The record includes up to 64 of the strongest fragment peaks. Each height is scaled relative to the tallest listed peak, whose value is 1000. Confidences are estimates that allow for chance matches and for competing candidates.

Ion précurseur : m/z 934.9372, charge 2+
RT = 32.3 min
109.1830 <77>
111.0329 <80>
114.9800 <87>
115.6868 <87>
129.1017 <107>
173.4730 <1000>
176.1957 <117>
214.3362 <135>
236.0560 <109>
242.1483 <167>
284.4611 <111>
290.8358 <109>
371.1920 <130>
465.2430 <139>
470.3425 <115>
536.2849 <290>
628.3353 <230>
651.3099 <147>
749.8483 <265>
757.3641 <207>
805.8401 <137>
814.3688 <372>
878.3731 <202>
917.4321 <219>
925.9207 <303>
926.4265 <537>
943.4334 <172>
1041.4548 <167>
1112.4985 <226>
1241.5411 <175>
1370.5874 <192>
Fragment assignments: 129.1017 -> y1-18, 242.1483 -> b2, 371.1920 -> b3, 465.2430 -> y4, 536.2849 -> y5, 628.3353 -> b5, 651.3099 -> y6, 749.8483 -> y13(2+), 757.3641 -> b6, 805.8401 -> y14-17(2+), 814.3688 -> y14(2+), 925.9207 -> p-18(2+), 926.4265 -> y8, 943.4334 -> b8, 1041.4548 -> y9, 1112.4985 -> y10, 1241.5411 -> y11, 1370.5874 -> y12
Putative IDs:
#1 IQEKEEADQFDAFGNK - 0.99
Precursor mass error: +0.5 ppm
Share of listed intensity explained: 62%
Backbone bonds with an ion: 10 of 15
Protein: Elongation factor 3 (tef3, B6K119)
Position in protein: 996-1011
Species: Schizosaccharomyces japonicus
Observed mass: 1867.860 Da
Order not shown by the fragments: I1-Q2, Q9-F10, F13-K16

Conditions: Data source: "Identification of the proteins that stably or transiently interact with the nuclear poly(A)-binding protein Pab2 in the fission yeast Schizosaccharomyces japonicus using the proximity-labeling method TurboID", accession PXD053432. In terms of species, the sample is from Schizosaccharomyces japonicus. Cells lysed in RIPA buffer; biotinylated proteins captured on streptavidin beads, trypsin-digested, desalted on SOLAµ plates; label-free nanoLC-MS/MS (Easy-nLC 1200, 60-min C18 gradient) on Orbitrap Fusion; MaxQuant search. Sample conditions: material: vegetative cells; genotype: Pab2-TurboID fusion; treatment: bait: Pab2-TurboID proximity labeling; extract: streptavidin enrichment of biotinylated proteins. Digestion: trypsin. Instrument: Orbitrap Fusion (fragmentation by HCD).